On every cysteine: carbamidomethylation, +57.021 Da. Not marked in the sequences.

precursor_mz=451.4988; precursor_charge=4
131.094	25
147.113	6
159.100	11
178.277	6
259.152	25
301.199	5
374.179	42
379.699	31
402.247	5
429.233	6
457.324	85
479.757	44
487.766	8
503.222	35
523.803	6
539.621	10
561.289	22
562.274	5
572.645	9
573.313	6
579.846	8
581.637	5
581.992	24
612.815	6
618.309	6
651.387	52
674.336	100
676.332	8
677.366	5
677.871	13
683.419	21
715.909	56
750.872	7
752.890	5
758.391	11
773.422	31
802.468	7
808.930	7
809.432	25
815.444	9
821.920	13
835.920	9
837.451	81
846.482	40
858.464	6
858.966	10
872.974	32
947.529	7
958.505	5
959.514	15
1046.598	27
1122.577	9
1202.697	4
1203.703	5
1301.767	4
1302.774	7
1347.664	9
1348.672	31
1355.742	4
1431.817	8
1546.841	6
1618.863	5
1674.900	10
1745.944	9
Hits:
- AVLREPYTVRVEDQK | 99%
Explained intensity: 77%
Protein match: Cell adhesion molecule DSCAM (Dscam, Q9ERC8)
Location: 120-134
Protein's organism: Mus musculus
Measured neutral mass: 1801.966 Da
What each peak is:
131.094	25 z1
147.113	6 y1
159.100	11 ?
178.277	6 ?
259.152	25 z2
301.199	5 ?
374.179	42 z3
379.699	31 z6(2+)
402.247	5 ?
429.233	6 z7(2+)
457.324	85 c4
479.757	44 z8(2+)
487.766	8 ?
503.222	35 z4
523.803	6 c9(2+)
539.621	10 z13(3+)
561.289	22 z9(2+)
562.274	5 ?
572.645	9 z14(3+)
573.313	6 ?
579.846	8 ?
581.637	5 ?
581.992	24 ?
612.815	6 ?
618.309	6 y5
651.387	52 c11(2+)
674.336	100 z11(2+)
676.332	8 ?
677.366	5 ?
677.871	13 ?
683.419	21 c6
715.909	56 c12(2+)
750.872	7 ?
752.890	5 ?
758.391	11 z6
773.422	31 c13(2+)
802.468	7 ?
808.930	7 z13(2+)
809.432	25 ?
815.444	9 ?
821.920	13 ?
835.920	9 ?
837.451	81 c14(2+)
846.482	40 c7
858.464	6 z14(2+)
858.966	10 z14(2+) iso1
872.974	32 ?
947.529	7 c8
958.505	5 z8
959.514	15 z8+H
1046.598	27 c9
1122.577	9 z9+H
1202.697	4 c10
1203.703	5 c10 iso1
1301.767	4 c11
1302.774	7 c11 iso1
1347.664	9 z11
1348.672	31 z11+H
1355.742	4 ?
1431.817	8 ?
1546.841	6 ?
1618.863	5 ?
1674.900	10 ?
1745.944	9 ?

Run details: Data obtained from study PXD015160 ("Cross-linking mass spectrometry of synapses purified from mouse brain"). Organism of origin: Mus musculus. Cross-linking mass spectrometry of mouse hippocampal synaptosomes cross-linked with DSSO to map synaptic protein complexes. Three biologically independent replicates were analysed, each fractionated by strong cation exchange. Proteins were proteolysed with trypsin. These are ETD spectra acquired on LTQ Orbitrap.